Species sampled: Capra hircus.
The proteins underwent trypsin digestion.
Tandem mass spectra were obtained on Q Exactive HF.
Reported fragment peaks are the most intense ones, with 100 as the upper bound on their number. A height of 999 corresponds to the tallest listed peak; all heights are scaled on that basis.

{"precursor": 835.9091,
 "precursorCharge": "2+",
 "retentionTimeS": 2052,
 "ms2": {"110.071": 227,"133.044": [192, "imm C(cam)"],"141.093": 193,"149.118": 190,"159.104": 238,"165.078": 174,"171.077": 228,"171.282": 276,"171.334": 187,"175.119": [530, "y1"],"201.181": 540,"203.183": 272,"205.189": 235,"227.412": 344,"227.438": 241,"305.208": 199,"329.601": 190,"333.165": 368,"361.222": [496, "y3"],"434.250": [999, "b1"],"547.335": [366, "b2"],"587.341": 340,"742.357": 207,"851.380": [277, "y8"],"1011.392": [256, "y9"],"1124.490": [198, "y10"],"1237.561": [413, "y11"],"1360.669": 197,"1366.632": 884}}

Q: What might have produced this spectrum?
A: {"(itraq8)-ELIC(cam)GAC(cam)SDVSR": 0.99}

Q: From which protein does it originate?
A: E3 ubiquitin-protein ligase MYCBP2 (MYCBP2, A0A452EGZ1), residues 4581 to 4592; it is shared, with other genes numbering 2.

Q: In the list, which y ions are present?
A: y1, y3, y8, y9, y10 and y11.

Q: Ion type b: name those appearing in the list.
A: b1 and b2.

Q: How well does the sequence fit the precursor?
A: Expected m/z 835.9108; deviation -2.0 ppm.